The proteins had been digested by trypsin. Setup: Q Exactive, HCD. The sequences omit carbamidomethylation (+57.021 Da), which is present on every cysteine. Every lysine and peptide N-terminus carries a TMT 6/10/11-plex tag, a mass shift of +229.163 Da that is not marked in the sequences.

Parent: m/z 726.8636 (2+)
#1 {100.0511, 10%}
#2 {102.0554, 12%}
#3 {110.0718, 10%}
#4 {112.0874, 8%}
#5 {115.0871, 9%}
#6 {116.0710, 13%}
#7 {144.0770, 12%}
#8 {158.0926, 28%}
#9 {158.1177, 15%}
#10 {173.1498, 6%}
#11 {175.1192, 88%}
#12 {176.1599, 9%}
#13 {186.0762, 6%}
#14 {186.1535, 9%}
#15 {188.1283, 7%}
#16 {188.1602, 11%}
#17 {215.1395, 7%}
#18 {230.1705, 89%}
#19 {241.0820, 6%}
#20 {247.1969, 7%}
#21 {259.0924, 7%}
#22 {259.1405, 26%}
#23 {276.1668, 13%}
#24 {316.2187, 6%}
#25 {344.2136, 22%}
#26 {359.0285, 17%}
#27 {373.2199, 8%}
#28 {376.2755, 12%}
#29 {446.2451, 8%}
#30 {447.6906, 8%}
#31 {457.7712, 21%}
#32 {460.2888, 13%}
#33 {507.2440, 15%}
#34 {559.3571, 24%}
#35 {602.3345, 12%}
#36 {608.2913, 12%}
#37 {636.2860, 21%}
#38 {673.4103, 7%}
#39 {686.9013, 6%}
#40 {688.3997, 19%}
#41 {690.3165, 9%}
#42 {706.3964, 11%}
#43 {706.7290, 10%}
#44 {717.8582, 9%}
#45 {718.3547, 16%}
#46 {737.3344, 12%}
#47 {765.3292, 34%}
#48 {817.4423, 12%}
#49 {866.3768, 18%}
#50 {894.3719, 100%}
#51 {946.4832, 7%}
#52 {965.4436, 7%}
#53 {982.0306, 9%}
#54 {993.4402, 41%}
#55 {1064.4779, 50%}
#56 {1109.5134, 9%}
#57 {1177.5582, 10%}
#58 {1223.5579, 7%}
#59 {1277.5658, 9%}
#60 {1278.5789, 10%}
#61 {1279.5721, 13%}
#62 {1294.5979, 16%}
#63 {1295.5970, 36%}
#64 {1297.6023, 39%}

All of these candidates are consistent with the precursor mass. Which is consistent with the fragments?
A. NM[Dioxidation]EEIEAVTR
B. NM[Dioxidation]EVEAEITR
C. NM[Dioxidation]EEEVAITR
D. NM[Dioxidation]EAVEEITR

The answer is NM[Dioxidation]EEEVAITR, option C. Counting the matched b and y ions gives 11 for A, 10 for B, 16 for C and 10 for D.

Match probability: 0.90
Matched peaks:
102.0554  Imm-E
112.0874  Imm-R-NH3
158.0926  y1-NH3
175.1192  y1
215.1395  internal IT
230.1705  cleaved tag
241.0820  internal EE-H2O
259.0924  internal EE
259.1405  y2-NH3
276.1668  y2
316.2187  a1
344.2136  b1
460.2888  y4
507.2440  b2
559.3571  y5
608.2913  a3
636.2860  b3
688.3997  y6
717.8582  p-H2O(2+)
718.3547  p-NH3(2+)
737.3344  a4
765.3292  b4
817.4423  y7
866.3768  a5
894.3719  b5
946.4832  y8
965.4436  a6
993.4402  b6
1064.4779  b7
1109.5134  y9
1177.5582  b8